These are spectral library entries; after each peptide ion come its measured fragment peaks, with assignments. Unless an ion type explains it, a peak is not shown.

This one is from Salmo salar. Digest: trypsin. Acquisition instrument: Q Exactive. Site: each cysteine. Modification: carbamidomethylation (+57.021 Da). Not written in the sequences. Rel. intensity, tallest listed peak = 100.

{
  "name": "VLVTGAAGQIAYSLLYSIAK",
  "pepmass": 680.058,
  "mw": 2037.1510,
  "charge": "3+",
  "mz": [201.124, 213.159, 218.150, 257.124, 331.233, 346.176, 364.185, 418.265, 541.332, 581.334, 612.371, 694.409, 797.446, 807.497, 894.528, 1057.600, 1128.630],
  "relInt": [35.27, 100.00, 19.07, 11.30, 11.22, 36.83, 16.22, 48.25, 9.05, 63.04, 15.31, 61.07, 43.53, 33.61, 52.74, 76.53, 39.16],
  "label": ["y2-NH3", "b2", "y2", "internal-AGQ", "y3", "internal-YSL-H2O", "internal-YSL", "y4", "b6", "y5", "b7", "y6", "b9", "y7", "y8", "y9", "y10"]
}
Probability: 0.99

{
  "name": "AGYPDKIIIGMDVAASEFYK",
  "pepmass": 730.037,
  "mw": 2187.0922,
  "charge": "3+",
  "mz": [217.082, 277.117, 292.129, 304.094, 310.176, 341.181, 346.139, 364.149, 417.178, 435.185, 454.265, 457.243, 567.350, 586.285, 632.300, 673.315, 680.436, 727.374, 744.354, 745.378, 815.391, 858.471, 914.457, 971.556, 1028.574, 1217.551, 1274.644, 1330.638, 1443.725],
  "relInt": [13.75, 7.18, 12.33, 22.72, 43.75, 39.55, 7.43, 18.65, 24.41, 6.90, 23.21, 31.71, 30.57, 15.15, 9.25, 36.28, 27.61, 19.81, 66.41, 68.31, 100.00, 61.57, 21.59, 22.46, 23.02, 19.79, 19.43, 6.17, 6.14],
  "label": ["internal-SE", "internal-EF", "b3", "internal-GMD", "y2", "internal-PDK", "internal-SEF-H2O", "internal-SEF", "internal-IGMD", "internal-ASEF", "internal-PDKI", "y3", "internal-PDKII", "y4", "b6", "y5", "internal-PDKIII", "b7-H2O", "y6", "b7", "y7", "b8", "y8", "b9", "b10", "y11", "b12", "y12", "y13"]
}
Probability: 0.99